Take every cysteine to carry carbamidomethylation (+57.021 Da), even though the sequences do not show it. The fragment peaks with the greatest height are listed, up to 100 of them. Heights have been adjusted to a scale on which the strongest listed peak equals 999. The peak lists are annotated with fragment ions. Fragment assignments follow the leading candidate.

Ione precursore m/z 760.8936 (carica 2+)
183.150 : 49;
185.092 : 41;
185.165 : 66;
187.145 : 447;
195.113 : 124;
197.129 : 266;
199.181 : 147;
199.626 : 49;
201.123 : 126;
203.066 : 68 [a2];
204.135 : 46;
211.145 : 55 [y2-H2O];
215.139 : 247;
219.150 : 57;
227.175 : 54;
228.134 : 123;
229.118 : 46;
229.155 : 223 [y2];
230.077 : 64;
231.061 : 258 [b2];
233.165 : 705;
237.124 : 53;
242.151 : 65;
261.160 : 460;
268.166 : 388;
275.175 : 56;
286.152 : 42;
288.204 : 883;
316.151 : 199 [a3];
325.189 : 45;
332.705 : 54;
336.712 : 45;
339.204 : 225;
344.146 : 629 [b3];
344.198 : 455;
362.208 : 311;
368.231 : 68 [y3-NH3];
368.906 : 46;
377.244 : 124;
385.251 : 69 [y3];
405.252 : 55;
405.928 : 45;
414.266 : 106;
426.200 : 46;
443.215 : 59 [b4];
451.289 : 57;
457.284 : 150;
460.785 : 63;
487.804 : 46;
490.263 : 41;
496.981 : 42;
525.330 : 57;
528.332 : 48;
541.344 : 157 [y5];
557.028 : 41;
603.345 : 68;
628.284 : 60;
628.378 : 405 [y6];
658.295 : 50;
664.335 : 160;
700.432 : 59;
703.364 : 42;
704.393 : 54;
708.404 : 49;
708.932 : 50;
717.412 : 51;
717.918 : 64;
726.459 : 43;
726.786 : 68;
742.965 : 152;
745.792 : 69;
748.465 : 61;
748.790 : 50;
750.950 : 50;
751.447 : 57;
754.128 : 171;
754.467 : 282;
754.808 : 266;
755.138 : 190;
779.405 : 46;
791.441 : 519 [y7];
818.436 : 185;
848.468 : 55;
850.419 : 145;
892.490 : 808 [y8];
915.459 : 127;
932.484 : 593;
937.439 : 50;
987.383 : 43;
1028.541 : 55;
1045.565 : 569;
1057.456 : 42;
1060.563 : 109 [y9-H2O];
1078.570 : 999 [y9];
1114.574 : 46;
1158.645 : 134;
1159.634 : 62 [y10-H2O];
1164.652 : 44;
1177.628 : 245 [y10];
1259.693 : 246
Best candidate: DDIVWTYSGVRPL
Chance of being right: 99%
Formula: C70H105N17O21
Precursor mass error: +3.6 ppm
Bonds covered: 9 of 12
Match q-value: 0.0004

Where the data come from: Sample conditions: organism: Escherichia coli prey with Bdellovibrio bacteriovorus predator; strain: B. bacteriovorus HD100 Δbd0875 on E. coli S17-1; material: empty bdelloplasts enriched by Percoll gradient; genotype: predator deletion of bd0875 (MIDAS adhesin). Proteins were cut into peptides with trypsin. Acquired on Q Exactive with HCD.